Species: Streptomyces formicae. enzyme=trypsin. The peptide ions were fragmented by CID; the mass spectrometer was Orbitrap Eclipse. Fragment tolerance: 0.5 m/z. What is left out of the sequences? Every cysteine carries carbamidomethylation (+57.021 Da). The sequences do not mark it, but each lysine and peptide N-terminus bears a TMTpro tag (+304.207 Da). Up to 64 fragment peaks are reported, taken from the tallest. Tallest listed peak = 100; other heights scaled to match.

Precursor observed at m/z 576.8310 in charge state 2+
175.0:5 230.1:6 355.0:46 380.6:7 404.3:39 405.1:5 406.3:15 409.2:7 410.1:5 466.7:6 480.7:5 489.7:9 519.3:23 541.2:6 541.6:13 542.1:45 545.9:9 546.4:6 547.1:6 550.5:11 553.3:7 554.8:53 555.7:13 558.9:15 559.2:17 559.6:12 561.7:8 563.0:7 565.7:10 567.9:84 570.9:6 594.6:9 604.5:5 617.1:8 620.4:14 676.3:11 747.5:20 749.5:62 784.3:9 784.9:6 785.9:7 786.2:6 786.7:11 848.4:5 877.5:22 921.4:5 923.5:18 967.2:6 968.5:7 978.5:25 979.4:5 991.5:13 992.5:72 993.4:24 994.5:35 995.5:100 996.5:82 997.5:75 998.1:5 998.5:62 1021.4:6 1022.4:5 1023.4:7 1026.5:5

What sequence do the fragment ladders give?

Since the precursor at m/z 576.8310 has charge 2+, its neutral mass is 1151.647 Da.

Here is the y series, read from the C-terminus and starting from water plus a proton (19.018):
y1 175.0: +156.0 = R
y3 404.3: +229.3 = possibly D + N, or Q + T
y(n) 747.5: +343.2 = residues not identified by this step
Intact peptide (MH+) less the final y ion: 405.2 = T with the terminal +304.21

From the N-terminus, the b series, with one proton (1.007) as its origin:
b1 406.3: +405.3 = T with the terminal +304.21
b2 519.3: +113.0 = L/I
b3 620.4: +101.1 = T
b4 749.5: +129.1 = E
b5 877.5: +128.0 = Q
b6 978.5: +101.0 = T
Step from the last b ion to MH+ less water: 156.1 = R

The peptide matched here is TLTEQTR; its mass is calculated as 1151.647 Da. Caveat: nothing in these steps tells L from I.

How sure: 99%
Fragment matches: [(175.0, "y1+"), (404.3, "y3+"), (405.1, "y3+ 13C"), (406.3, "b1+"), (519.3, "b2+"), (567.9, "p-H2O++"), (620.4, "b3+"), (747.5, "y6+"), (749.5, "b4+"), (877.5, "b5+"), (978.5, "b6+"), (979.4, "b6+ 13C")]